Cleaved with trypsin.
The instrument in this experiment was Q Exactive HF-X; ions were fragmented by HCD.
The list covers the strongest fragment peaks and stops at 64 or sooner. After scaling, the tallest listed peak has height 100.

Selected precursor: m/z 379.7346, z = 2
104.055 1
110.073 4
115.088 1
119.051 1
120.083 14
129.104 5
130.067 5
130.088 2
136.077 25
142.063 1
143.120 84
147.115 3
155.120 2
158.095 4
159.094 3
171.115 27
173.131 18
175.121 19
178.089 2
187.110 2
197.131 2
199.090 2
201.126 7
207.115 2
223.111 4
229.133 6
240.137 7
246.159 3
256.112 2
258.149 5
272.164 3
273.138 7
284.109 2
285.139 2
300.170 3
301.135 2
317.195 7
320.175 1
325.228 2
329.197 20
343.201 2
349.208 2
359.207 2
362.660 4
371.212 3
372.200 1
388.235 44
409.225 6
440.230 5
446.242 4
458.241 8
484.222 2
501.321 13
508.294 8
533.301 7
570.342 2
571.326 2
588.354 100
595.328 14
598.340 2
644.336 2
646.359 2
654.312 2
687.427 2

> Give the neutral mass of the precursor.
Neutral mass: 757.455 Da; formula: (m/z − 1.00728) × 2.

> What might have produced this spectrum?
AVSIAAAR 99%

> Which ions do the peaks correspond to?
[(143.120, "a2"), (158.095, "y1-NH3"), (171.115, "b2"), (173.131, "int(SI-CO)"), (175.121, "y1"), (187.110, "int(VS)"), (201.126, "int(SI)"), (229.133, "y2-NH3"), (240.137, "b3-H2O"), (246.159, "y2"), (258.149, "b3"), (272.164, "int(SIA)"), (300.170, "y3-NH3"), (317.195, "y3"), (343.201, "int(SIAA)"), (371.212, "y4-NH3"), (388.235, "y4"), (501.321, "y5"), (570.342, "y6-H2O"), (571.326, "y6-NH3"), (588.354, "y6"), (687.427, "y7")]

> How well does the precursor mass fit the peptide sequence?
+13.2 ppm, based on a calculated m/z of 379.7296.

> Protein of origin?
Enolase (eno, A0AB35G0D6, Leuconostoc gelidum), residues 114 to 121 (not unique: other genes encoding it, 1).

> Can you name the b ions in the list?
b2 and b3.

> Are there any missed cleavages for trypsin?
No, none.